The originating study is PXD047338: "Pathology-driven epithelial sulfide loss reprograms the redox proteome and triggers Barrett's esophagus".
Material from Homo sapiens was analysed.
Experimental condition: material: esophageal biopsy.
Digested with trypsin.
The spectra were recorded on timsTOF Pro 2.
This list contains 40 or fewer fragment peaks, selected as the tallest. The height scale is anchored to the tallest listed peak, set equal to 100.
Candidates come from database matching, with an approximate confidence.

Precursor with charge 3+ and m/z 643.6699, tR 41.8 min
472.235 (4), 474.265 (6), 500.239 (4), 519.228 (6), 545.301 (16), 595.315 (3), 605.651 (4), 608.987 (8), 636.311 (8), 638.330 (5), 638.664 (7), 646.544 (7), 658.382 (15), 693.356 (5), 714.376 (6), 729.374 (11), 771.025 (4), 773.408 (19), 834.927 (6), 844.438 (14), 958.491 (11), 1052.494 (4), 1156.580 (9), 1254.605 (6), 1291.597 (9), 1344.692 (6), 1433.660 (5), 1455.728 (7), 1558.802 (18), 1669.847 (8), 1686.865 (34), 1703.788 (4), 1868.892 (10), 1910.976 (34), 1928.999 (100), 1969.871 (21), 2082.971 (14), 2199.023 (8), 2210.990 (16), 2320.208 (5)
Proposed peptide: NKQTLEKENADLAGELR, confident, 99%
Modified residues: none | Theoretical neutral mass: 1927.9963 Da | Error: -4.4 ppm | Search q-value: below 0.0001 | Protein's organism: Homo sapiens | Measured neutral mass: 1927.988 Da
Assigned peaks:
y4: 474.265
y5: 545.301
y6: 658.382
y7: 773.408
y8: 844.438
y9: 958.491
y12: 1344.692
y13²⁺: 729.374
y14: 1558.802
y15: 1686.865
y16³⁺: 605.651
b6: 714.376
b10: 1156.580
b11²⁺: 636.311
b13: 1455.728
y15-NH3: 1669.847
y15-H2O²⁺: 834.927
b11-NH3: 1254.605
precursor: 1928.999
internal QTLE: 472.235